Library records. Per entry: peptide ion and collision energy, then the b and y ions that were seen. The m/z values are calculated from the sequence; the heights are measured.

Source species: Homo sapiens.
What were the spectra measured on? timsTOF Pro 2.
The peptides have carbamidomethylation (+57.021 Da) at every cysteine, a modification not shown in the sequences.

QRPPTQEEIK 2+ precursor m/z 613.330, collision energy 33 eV
mz:285.167; height:0.545; assignment:b2 / mz:708.379; height:0.378; assignment:b6 / mz:837.421; height:1.000; assignment:b7 / mz:941.494; height:0.203; assignment:y8 / mz:966.464; height:0.545; assignment:b8 / mz:1079.548; height:0.224; assignment:b9 / mz:1097.595; height:0.063; assignment:y9

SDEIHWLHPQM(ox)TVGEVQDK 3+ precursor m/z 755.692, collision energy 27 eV
mz:384.669; height:0.626; assignment:b6++ / mz:441.211; height:0.380; assignment:b7++ / mz:575.774; height:0.600; assignment:y10++ / mz:692.830; height:0.476; assignment:y12++ / mz:749.372; height:0.696; assignment:y13++ / mz:768.331; height:1.000; assignment:b6 / mz:881.415; height:0.401; assignment:b7 / mz:1150.541; height:0.268; assignment:y10

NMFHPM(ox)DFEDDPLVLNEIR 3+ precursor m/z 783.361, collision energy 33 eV
mz:417.246; height:0.493; assignment:y3 / mz:477.293; height:0.475; assignment:y8++ / mz:531.289; height:0.412; assignment:y4 / mz:583.226; height:0.294; assignment:b9++ / mz:644.373; height:1.000; assignment:y5 / mz:698.253; height:0.335; assignment:b11++ / mz:743.441; height:0.335; assignment:y6 / mz:746.779; height:0.394; assignment:b12++ /
mz:803.321; height:0.344; assignment:b13++ / mz:852.855; height:0.353; assignment:b14++ / mz:856.525; height:0.493; assignment:y7 / mz:889.333; height:0.317; assignment:b7 / mz:953.578; height:0.498; assignment:y8 / mz:978.462; height:0.810; assignment:y16++ / mz:1036.401; height:0.344; assignment:b8 / mz:1068.605; height:0.371; assignment:y9 /
mz:1280.471; height:0.366; assignment:b10 / mz:1395.498; height:0.321; assignment:b11 / mz:1605.635; height:0.471; assignment:b13

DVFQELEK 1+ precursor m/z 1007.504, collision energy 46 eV
mz:389.239; height:0.656; assignment:y3 / mz:518.282; height:1.000; assignment:y4 / mz:619.272; height:0.493; assignment:b5 / mz:646.341; height:0.516; assignment:y5 / mz:732.356; height:0.358; assignment:b6 / mz:793.409; height:0.414; assignment:y6 / mz:861.399; height:0.470; assignment:b7

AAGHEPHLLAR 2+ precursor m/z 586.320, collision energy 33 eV
mz:246.156; height:0.869; assignment:y2 / mz:337.162; height:1.000; assignment:b4 / mz:466.204; height:0.656; assignment:b5 / mz:700.316; height:0.394; assignment:b7 / mz:706.436; height:0.579; assignment:y6 / mz:835.478; height:0.584; assignment:y7 / mz:997.521; height:0.372; assignment:b10

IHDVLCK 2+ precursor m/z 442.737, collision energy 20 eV
mz:251.150; height:0.703; assignment:b2 / mz:307.143; height:0.671; assignment:y2 / mz:420.228; height:0.356; assignment:y3 / mz:465.246; height:0.621; assignment:b4 / mz:519.296; height:1.000; assignment:y4 / mz:578.330; height:0.644; assignment:b5 / mz:634.323; height:0.986; assignment:y5 / mz:771.382; height:0.625; assignment:y6

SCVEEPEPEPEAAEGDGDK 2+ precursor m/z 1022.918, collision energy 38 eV
mz:319.161; height:0.852; assignment:y3 / mz:347.138; height:0.264; assignment:b3 / mz:476.181; height:1.000; assignment:b4 / mz:605.224; height:0.533; assignment:b5 / mz:620.252; height:0.698; assignment:y6 / mz:702.276; height:0.385; assignment:b6 / mz:831.319; height:0.539; assignment:b7 / mz:891.369; height:0.736; assignment:y9 /
mz:988.422; height:0.500; assignment:y10 / mz:1057.414; height:0.461; assignment:b9 / mz:1214.517; height:0.472; assignment:y12 / mz:1440.613; height:0.368; assignment:y14 / mz:1554.626; height:0.517; assignment:b14

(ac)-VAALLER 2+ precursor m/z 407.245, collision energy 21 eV
mz:284.160; height:0.173; assignment:b3 / mz:304.162; height:0.206; assignment:y2 / mz:397.245; height:0.285; assignment:b4 / mz:417.246; height:0.463; assignment:y3 / mz:510.329; height:0.096; assignment:b5 / mz:530.330; height:1.000; assignment:y4

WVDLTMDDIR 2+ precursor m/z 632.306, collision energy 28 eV
mz:288.203; height:1.000; assignment:y2 / mz:403.230; height:0.422; assignment:y3 / mz:518.257; height:0.604; assignment:y4 / mz:615.314; height:0.551; assignment:b5 / mz:861.381; height:0.392; assignment:b7 / mz:976.408; height:0.591; assignment:b8 / mz:1089.492; height:0.243; assignment:b9

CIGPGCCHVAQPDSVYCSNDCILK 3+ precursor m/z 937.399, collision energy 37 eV
mz:274.122; height:0.332; assignment:b2 / mz:331.143; height:0.375; assignment:b3 / mz:485.218; height:0.378; assignment:b5 / mz:521.207; height:0.487; assignment:b9++ / mz:533.312; height:0.259; assignment:y4 / mz:556.725; height:1.000; assignment:b10++ / mz:586.757; height:0.428; assignment:y9++ / mz:620.755; height:0.367; assignment:b11++ /
mz:645.248; height:0.375; assignment:b6 / mz:762.381; height:0.413; assignment:y6 / mz:770.310; height:0.610; assignment:b14++ / mz:785.847; height:0.888; assignment:y13++ / mz:819.845; height:0.270; assignment:b15++ / mz:849.413; height:0.448; assignment:y7 / mz:849.877; height:0.544; assignment:y14++ / mz:901.376; height:0.347; assignment:b16++ /
mz:981.392; height:0.579; assignment:b17++ / mz:1009.444; height:0.417; assignment:y8 / mz:1041.406; height:0.529; assignment:b9 / mz:1112.443; height:0.428; assignment:b10 / mz:1139.443; height:0.359; assignment:b20++ / mz:1163.490; height:0.216; assignment:y19++ / mz:1172.507; height:0.270; assignment:y9 / mz:1240.502; height:0.124; assignment:b11 /
mz:1240.527; height:0.282; assignment:y21++ / mz:1269.037; height:0.344; assignment:y22++ / mz:1271.576; height:0.042; assignment:y10 / mz:1473.635; height:0.243; assignment:y12

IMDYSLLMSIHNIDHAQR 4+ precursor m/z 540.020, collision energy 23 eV
mz:360.159; height:0.439; assignment:b3 / mz:495.747; height:1.000; assignment:y8++ / mz:595.805; height:0.695; assignment:y10++ / mz:610.254; height:0.583; assignment:b5 / mz:661.325; height:0.605; assignment:y11++ / mz:717.867; height:0.646; assignment:y12++ / mz:723.338; height:0.301; assignment:b6 / mz:774.409; height:0.655; assignment:y13++ /
mz:817.925; height:0.632; assignment:y14++ / mz:836.422; height:0.542; assignment:b7 / mz:853.427; height:0.583; assignment:y7 / mz:990.486; height:0.542; assignment:y8